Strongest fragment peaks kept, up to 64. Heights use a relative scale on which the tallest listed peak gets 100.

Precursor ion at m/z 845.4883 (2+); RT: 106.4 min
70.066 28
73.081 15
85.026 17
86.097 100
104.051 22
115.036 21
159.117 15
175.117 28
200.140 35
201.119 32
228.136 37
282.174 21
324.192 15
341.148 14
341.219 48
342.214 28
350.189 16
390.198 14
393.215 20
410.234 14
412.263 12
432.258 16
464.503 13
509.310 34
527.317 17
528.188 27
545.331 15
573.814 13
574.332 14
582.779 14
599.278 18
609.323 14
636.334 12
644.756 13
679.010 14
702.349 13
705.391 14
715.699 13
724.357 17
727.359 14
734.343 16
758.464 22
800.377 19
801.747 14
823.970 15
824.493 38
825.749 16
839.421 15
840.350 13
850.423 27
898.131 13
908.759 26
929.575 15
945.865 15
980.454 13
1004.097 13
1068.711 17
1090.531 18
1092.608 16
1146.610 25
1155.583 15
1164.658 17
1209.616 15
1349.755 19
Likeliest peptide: NLLSVAYK(carb)NVIGSLR, high, 90%
Modified residues: carbamylation on K8
Molecular formula: C75H128N22O22
Bonds covered: 8 of 14
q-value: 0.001
Observed mass: 1688.962 Da
Stretches of unproven order: N1-L2, S4-V5, Y7-K8, N9-V10, G12-L14
Marked peaks: imm(L/I) 86.097, y1 175.117, a2 200.140, b2 228.136, b3-NH3 324.192, b3 341.219, b4-H2O 410.234, y4 432.258, b5-H2O 509.310, b5 527.317, y5 545.331, y10-NH3 2+ 573.814, y7 758.464, y9 1092.608, y10-NH3 1146.610, y12 1349.755

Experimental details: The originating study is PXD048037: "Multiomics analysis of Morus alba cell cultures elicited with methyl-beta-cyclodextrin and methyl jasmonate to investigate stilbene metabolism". The specimen is from Morus alba. Experimental condition: material: suspension culture cells; extract: total protein, phenol extraction, tryptic digest. The digestion used trypsin. Fragment spectra were generated by CID and measured on 6550 iFunnel Q-TOF LC/MS.